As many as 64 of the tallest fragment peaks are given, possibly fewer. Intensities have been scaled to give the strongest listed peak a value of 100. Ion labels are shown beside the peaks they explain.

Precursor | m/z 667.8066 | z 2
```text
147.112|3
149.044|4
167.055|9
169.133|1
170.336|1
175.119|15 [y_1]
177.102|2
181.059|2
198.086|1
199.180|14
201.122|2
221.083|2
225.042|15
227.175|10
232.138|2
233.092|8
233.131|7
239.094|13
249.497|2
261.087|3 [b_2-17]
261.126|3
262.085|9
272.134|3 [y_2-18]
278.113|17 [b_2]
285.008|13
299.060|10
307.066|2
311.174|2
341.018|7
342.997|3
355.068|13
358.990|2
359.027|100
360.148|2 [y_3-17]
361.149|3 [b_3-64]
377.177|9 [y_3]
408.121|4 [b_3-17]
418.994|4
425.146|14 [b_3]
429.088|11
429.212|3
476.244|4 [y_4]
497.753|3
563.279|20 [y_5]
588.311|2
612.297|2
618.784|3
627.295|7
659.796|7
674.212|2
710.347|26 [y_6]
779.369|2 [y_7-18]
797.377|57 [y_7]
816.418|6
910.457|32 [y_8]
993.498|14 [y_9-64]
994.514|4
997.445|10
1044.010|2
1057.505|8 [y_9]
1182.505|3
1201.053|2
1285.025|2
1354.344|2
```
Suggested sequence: YNM[+15.9949]LSFSVSDR [secure, 99%]
PTMs: oxidation on M3; Intensity explained: 41%

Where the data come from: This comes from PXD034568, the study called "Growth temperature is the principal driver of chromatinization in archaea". Sample conditions: organism: Methanomassiliicoccus luminyensis; strain: DSM 25720; material: cells; extract: whole cell extract; time: 10 days growth. The proteins had been digested by trypsin. Fragment spectra were generated by HCD and measured on Q Exactive.